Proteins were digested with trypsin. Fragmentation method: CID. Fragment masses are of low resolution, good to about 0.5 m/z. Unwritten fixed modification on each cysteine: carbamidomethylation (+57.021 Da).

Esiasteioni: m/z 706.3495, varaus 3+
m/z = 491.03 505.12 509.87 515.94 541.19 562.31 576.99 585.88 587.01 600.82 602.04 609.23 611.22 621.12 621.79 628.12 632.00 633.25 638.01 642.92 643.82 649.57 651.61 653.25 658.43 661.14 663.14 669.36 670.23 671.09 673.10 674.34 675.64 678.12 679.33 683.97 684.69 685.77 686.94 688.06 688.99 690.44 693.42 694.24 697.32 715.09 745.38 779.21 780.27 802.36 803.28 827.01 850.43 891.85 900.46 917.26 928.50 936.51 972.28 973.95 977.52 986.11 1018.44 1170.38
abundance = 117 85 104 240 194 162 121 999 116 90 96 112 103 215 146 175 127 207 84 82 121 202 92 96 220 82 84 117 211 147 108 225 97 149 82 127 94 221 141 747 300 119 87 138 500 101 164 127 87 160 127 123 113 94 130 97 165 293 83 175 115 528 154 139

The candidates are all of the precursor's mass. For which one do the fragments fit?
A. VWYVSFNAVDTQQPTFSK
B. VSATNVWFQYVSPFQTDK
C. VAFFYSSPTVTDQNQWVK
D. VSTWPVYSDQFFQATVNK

Answer: C (VAFFYSSPTVTDQNQWVK). Ion matches (b and y): 2 for A, 2 for B, 12 for C and 2 for D.

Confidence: 0.99
Peaks accounted for: b11(2+) or y10-18(2+) = 600.82; y11(2+) or b12(2+) = 658.43; y5 = 674.34; b6-18 = 697.32; y13(2+) = 745.38; y6 or b7 = 802.36; y14(2+) = 827.01; y15(2+) or y7-17 = 900.46; b16(2+) = 936.51; y16(2+) = 973.95; b17(2+) = 986.11; y8 = 1018.44